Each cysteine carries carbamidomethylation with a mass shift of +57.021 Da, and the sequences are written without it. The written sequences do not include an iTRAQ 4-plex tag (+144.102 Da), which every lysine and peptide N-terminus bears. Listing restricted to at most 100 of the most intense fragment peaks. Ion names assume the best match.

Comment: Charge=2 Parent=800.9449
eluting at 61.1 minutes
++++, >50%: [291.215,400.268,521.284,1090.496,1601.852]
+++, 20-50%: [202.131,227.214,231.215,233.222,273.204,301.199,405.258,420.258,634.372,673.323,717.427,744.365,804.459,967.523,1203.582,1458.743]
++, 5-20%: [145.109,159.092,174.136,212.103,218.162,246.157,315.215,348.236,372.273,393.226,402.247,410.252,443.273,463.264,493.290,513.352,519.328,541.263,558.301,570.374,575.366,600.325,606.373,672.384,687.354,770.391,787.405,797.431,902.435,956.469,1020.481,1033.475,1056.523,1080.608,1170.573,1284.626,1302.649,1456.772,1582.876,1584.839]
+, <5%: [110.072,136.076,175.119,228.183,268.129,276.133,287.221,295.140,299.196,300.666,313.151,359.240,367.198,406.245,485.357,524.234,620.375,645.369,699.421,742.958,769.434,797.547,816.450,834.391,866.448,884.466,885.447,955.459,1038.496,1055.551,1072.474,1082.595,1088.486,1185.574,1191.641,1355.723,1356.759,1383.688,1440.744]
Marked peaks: 291.215 is y1, 521.284 is b3, 717.427 is y5, 804.459 is y6, 967.523 is y7, 634.372 is b4, 273.204 is y1-H2O, 420.258 is y2, 145.109 is intact tag, 246.157 is b1, 493.290 is a3, 218.162 is a1, 1080.608 is y8, 519.328 is y3, 393.226 is b2, 797.431 is b5, 402.247 is y2-H2O, 606.373 is a4, 620.375 is y4, 884.466 is b6, 1355.723 is y10, 866.448 is b6-H2O, 769.434 is a5, 699.421 is y5-H2O, 136.076 is imm(Y), 1191.641 is y9-NH3
Likeliest peptide: TFQLYSPTVEK
Certainty: 0.99
Alternative assignments: nothing close
Mods: only the fixed ones
Elemental formula: C69[13C]6H117N15[15N]2O21
Calculated mass: 1599.8752 Da
Backbone bonds with an ion: 10 of 10
Protein's organism: Neisseria gonorrhoeae
Observed mass: 1599.875 Da
Order not fixed by the main ion series: none
Further peaks fit a co-eluting peptide: GIQDDAPNTLDVWM[Oxidation]SHGDK (3+, m/z 801.72): 315.215 is b2, 406.245 is y2, 443.273 is b3, 463.264 is y3, 558.301 is b4, 600.325 is y4, 673.323 is b5, 687.354 is y5, 744.365 is b6, 834.391 is y6, 955.459 is b8, 1284.626 is b11, 1383.688 is b12

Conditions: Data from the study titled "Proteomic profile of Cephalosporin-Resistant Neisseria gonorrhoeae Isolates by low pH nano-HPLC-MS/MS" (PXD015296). The sample analysed here came from Neisseria gonorrhoeae. Cells grown 20 h on GC agar, lysed in urea/SDS with sonication, reduced, alkylated, acetone-precipitated, trypsin-digested, iTRAQ 4plex labelled and pooled; high-pH RP fractionation into 12 fractions; nano-LC C18 on Q Exactive. Recorded for this sample: material: cells; medium: GC agar; time: 20 h growth; extract: whole-cell lysate, tryptic peptides; itraq channels: reference strain ATCC 49226 (114) and three cephalosporin-resistant clinical isolates (115, 116, 117). Protease: trypsin. Data acquired on Q Exactive.